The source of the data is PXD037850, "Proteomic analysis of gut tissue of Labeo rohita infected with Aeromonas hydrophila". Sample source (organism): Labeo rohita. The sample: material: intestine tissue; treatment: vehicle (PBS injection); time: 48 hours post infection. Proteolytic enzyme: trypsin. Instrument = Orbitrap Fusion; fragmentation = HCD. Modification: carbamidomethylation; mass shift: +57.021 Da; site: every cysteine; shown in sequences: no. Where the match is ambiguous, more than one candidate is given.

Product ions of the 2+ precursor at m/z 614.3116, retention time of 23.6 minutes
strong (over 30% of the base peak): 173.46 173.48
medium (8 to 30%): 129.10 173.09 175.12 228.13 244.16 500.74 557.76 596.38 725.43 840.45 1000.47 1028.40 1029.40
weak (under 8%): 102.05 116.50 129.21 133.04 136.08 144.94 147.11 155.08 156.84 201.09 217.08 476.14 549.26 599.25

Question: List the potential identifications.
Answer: INCDEPVRPK
Reliability: firm, 99%

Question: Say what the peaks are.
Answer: immonium E 102.05 | y1-H2O 129.10 | immonium C(cam) 133.04 | y1 147.11 | b2 228.13 | y2 244.16 | y8 2+ 500.74 | y9 2+ 557.76 | y5 596.38 | y6 725.43 | y7 840.45 | y8 1000.47

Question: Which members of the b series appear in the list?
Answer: b2.

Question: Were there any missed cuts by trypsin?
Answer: None.